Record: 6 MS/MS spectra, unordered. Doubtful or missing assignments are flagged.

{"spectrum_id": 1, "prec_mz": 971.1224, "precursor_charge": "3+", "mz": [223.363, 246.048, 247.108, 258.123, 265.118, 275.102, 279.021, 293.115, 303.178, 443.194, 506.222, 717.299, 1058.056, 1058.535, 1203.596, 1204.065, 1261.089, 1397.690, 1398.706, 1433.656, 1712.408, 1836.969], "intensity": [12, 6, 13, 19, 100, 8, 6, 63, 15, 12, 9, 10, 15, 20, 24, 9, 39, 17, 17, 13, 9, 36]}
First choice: EYVDC[+57.0215]MGGYGVALVGHC[+57.0215]NDRVVEAIK
Confidence: 60%
Ions assigned:
a_2 265.12
b_2-H2O 275.10
b_2 293.12
y_10 1203.60
y_12 1397.69
y_17 1836.97

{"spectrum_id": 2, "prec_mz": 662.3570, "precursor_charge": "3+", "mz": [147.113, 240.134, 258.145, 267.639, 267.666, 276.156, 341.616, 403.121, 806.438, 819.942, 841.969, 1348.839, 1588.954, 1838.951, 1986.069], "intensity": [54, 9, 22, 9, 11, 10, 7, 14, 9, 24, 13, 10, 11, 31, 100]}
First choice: LREWSGSLSGRPQLAAEK
Confidence: 60%
Ions assigned:
y_1 147.11
y_2-H2O 258.15
y_2 276.16
b_15++ 819.94
b_17 1838.95

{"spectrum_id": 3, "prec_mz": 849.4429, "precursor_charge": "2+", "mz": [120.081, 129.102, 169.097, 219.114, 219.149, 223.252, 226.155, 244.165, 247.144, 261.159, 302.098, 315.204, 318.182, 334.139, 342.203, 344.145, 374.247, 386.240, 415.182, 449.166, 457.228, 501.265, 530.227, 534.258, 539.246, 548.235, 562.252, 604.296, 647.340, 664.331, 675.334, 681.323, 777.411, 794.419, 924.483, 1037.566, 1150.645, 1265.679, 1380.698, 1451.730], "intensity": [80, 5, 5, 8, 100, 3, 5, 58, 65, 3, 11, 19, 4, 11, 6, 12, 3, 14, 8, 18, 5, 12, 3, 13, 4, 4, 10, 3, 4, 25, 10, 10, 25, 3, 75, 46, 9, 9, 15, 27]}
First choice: VFADDLLFIYDAAPK
Confidence: 99%
Modified residues: none; Elemental formula: C82H120N16O23; Matched intensity: 93%; Bonds covered: 12 of 14
Ions assigned:
immonium F 120.08
y_1-H2O 129.10
internal AP 169.10
internal FA 219.11
a_2 219.15
y_2-H2O 226.16
y_2 244.17
b_2 247.14
internal LF 261.16
internal ADD 302.10
y_3 315.20
b_3 318.18
internal FAD 334.14
internal DLL 342.20
internal DDL 344.15
internal LLF 374.25
y_4 386.24
internal ADDL 415.18
internal FADD 449.17
internal DDLL 457.23
y_5 501.27
b_5-H2O 530.23
internal FIYD 539.25
b_5 548.24
y_6 664.33
y_7 777.41
y_8 924.48
y_9 1037.57
y_10 1150.65
y_11 1265.68
y_12 1380.70
y_13 1451.73

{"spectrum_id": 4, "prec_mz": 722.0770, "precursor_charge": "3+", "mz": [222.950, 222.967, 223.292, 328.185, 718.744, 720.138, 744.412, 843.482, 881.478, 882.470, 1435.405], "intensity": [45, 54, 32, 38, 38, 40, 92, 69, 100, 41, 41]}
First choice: IRFAAANVLVDLPFYEVVK
Confidence: 60%
Ions assigned:
internal LVD 328.19
b_7 744.41
b_8 843.48
y_7 881.48

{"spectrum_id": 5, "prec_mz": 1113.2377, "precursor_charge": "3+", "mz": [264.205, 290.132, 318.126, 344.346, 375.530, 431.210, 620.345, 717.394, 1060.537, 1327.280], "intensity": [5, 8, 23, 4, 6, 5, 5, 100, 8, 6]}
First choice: MWILNEFPFPVKAETFVEVASGQPPTQFK
Confidence: 60%
Ions assigned:
a_2 290.13
b_2 318.13
b_3 431.21
y_5 620.35
y_6 717.39
y_10 1060.54

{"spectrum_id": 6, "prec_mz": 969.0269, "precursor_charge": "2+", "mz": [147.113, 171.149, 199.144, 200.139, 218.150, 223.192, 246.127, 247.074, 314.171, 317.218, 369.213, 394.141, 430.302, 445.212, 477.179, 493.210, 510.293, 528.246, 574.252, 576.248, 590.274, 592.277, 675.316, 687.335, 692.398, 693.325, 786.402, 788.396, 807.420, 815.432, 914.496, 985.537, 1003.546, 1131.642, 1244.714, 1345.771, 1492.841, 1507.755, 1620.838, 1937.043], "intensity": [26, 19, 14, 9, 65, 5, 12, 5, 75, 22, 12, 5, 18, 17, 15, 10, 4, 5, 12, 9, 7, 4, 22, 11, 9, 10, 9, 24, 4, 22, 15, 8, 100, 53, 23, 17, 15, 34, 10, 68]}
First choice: VVDMFTIKPVDFDLVAK
Confidence: 99%
Modified residues: none; Elemental formula: C91H145N19O25S; Matched intensity: 86%; Bonds covered: 13 of 16
Ions assigned:
y_1 147.11
a_2 171.15
b_2 199.14
y_2-H2O 200.14
y_2 218.15
internal DM 247.07
b_3 314.17
y_3 317.22
internal DMF 394.14
y_4 430.30
b_4 445.21
internal VDMF 493.21
internal PVDFD 574.25
b_5 592.28
b_6-H2O 675.32
internal PVDFDL 687.34
y_6 692.40
b_6 693.33
b_7-H2O 788.40
y_7 807.42
y_9-H2O 985.54
y_9 1003.55
y_10 1131.64
y_11 1244.71
y_12 1345.77
y_13 1492.84
b_13 1507.76
b_14 1620.84
precursor 1937.04

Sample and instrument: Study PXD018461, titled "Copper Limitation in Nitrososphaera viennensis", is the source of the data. The sample was taken from Nitrososphaera viennensis EN76. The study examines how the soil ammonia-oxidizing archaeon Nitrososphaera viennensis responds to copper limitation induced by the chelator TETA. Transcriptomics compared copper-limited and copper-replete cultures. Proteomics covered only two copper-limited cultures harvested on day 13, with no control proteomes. The peptides come from proteins digested with trypsin. Acquisition was done on Q Exactive Plus. Charge deconvolution was applied to those fragments whose charge was readable.